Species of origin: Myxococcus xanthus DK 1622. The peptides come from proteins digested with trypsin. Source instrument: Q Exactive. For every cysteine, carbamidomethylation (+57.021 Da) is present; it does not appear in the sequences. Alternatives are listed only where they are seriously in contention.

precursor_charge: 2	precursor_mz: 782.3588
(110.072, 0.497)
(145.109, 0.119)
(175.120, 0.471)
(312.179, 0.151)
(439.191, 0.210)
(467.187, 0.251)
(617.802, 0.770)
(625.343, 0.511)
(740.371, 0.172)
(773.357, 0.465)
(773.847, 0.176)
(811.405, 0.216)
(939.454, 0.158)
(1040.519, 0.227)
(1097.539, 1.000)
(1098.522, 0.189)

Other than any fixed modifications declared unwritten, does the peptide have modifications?
The answer is no.

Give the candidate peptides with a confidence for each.
AEEHGTQADAEIHR (0.99)

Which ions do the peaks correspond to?
* 175.120 = y1
* 312.179 = y2
* 625.343 = y5
* 740.371 = y6
* 811.405 = y7
* 1040.519 = y9
* 1097.539 = y10
* 617.802 = y11 2+
* 467.187 = b4
* 773.357 = precursor-H2O 2+
* 773.847 = precursor-NH3 2+
* 110.072 = imm H

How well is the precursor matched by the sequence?
The calculated m/z equals 782.3609; accordingly, the error equals -2.7 ppm.